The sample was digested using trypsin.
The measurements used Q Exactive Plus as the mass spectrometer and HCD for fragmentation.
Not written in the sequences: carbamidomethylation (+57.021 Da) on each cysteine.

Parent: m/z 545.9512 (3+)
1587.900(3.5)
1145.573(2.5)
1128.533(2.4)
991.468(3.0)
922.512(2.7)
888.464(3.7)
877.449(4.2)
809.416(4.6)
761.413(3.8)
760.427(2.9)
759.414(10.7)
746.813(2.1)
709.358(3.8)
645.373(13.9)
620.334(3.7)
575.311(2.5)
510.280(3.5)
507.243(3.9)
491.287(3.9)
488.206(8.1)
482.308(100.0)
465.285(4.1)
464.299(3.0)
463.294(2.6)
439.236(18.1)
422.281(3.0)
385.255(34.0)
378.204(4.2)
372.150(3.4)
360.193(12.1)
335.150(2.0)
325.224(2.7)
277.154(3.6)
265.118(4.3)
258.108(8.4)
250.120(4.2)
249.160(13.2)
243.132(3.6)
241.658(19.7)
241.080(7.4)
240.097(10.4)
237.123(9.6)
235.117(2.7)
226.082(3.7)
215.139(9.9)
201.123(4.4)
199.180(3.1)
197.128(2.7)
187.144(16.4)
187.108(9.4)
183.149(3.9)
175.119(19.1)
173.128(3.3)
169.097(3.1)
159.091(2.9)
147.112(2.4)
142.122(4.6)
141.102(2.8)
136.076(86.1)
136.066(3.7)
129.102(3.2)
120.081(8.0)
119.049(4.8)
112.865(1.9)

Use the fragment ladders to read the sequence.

The precursor ion at m/z 545.9512 carries charge 3+, so its neutral mass is 1634.832 Da.

y series from the C-terminal end, starting value H2O + H+ (19.018):
y1 175.119: +156.101 = R
y3 385.255: +210.136 = tentatively L/I + P, order unknown
y4 482.308: +97.053 = P
y5 645.373: +163.065 = Y
y6 759.414: +114.041 = N
y7 888.464: +129.050 = E
y9 1145.573: +257.109 = tentatively A + W, or E + Q, order unknown
Remaining mass between the last y ion and MH+: 490.27 = a gap that this step does not resolve

The b series goes from the N-terminus, and its starting value is a proton (1.007):
b2 215.139: +214.132 = tentatively L/I + T, order unknown
b3 378.204: +163.065 = Y
b4 491.287: +113.083 = L/I
b5 620.334: +129.047 = E
b? 991.468: +371.134 = a gap that this step does not resolve

Across the two ladders, b 620.334 to the complement of y 888.464: 128.05 = Q

Together the steps give <214.132>YLEQENYP<210.136>R, with each open stretch written as its mass. I and L are not distinguished.

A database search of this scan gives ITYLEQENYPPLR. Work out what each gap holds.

- IT: calculated 214.132, observed 214.132
- PL: calculated 210.137, observed 210.136
The whole peptide comes to 1634.830 Da, against 1634.832 measured.

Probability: 99%
Explained peaks: 482.308 y4, 136.076 imm(Y), 385.255 y3, 241.658 y4 2+, 175.119 y1, 187.144 a2, 645.373 y5, 249.160 internal YL-CO, 360.193 b3-H2O, 759.414 y6, 240.097 internal EQ-H2O, 215.139 b2, 237.123 internal TY-CO, 258.108 internal EQ, 265.118 internal TY, 378.204 b3, 465.285 y4-NH3, 507.243 internal TYLE, 491.287 b4, 888.464 y7, 620.334 b5, 243.132 internal LE, 277.154 internal YL, 372.150 internal QEN, 464.299 y4-H2O, 991.468 b8, 197.128 b2-H2O, 463.294 a4, 1145.573 y9, 1128.533 y9-NH3